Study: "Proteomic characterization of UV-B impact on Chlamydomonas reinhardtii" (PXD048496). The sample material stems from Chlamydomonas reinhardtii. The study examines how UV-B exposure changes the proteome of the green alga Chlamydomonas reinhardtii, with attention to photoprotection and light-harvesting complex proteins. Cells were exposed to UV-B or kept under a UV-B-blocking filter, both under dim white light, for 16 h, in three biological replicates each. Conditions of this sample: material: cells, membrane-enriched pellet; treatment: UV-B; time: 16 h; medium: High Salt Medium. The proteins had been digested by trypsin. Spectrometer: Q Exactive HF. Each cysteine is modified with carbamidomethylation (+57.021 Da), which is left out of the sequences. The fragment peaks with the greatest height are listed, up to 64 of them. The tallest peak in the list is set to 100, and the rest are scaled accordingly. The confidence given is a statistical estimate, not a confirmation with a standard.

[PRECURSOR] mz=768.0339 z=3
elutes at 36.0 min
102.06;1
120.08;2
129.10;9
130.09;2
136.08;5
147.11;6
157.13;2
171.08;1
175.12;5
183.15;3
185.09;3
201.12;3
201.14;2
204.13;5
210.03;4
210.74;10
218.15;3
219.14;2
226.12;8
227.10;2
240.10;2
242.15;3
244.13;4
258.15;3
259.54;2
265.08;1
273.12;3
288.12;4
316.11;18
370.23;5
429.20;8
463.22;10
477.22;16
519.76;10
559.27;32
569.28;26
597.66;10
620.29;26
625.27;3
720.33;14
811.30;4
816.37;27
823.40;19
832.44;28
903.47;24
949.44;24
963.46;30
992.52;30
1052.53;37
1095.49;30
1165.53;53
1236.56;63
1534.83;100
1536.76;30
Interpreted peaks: 147.11: y1 +K | 218.15: y2 +A | 620.29: y6 | 963.46: y9 +TEI | 1165.53: y11 +AM | 1236.56: y12 +A | 244.13: b2 +DK | 816.37: b8 | 477.22: b9 2+ +H | 569.28: b11 2+ +LA | 129.10: y1-H2O | 130.09: y1-NH3 | 201.12: y2-NH3 | 226.12: b2-H2O | 227.10: b2-NH3 | 171.08: b4-NH3 2+ | 316.11: int DEA | 102.06: Imm-E
Call: DKGGLSEEHLAAMTEITGDEAK
Chance of being right: 90%
Modifications: none; Elemental formula: C95H156N26O38S; Calculated monoisotopic mass: 2301.0795 Da; Mass error: +0.2 ppm; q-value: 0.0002; Taxon: Chlamydomonas reinhardtii; Order not shown by the fragments: D1-K2, G3-E8, A12-M13, T14-I16, T17-E20